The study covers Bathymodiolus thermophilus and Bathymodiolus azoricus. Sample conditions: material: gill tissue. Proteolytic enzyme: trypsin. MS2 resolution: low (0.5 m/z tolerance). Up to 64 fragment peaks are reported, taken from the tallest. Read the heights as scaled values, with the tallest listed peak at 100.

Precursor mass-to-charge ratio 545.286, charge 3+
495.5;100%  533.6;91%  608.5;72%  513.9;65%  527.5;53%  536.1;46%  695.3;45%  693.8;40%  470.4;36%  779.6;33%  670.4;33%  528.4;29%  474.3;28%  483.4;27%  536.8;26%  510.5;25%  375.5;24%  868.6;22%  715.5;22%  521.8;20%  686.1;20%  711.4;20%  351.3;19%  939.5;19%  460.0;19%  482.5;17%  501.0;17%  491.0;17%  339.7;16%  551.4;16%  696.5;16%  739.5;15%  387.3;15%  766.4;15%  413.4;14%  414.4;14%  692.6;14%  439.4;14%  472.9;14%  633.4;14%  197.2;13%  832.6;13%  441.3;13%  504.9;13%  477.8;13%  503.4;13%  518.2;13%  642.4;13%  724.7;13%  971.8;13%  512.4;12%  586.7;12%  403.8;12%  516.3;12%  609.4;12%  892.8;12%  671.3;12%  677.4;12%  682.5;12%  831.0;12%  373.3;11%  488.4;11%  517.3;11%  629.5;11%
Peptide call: APTLVEGAEASGSLFGK [very strong, 99%]
Intensity explained: 33%
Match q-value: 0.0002
Observed mass: 1632.836 Da
Order taken from the database: A1-E6, G7-A8, S13-L14, F15-K17
Assignments:
- y_3, 351.3
- b_10++, 470.4
- b_11-H2O++, 504.9
- y_11++, 512.4
- b_11++, 513.9
- b_12-H2O++, 533.6
- y_5, 551.4
- y_6, 608.5
- y_6 M+1, 609.4
- b_14++, 642.4
- y_7-H2O, 677.4
- y_7, 695.3
- y_7 M+1, 696.5
- b_8, 739.5
- b_9, 868.6
- b_10, 939.5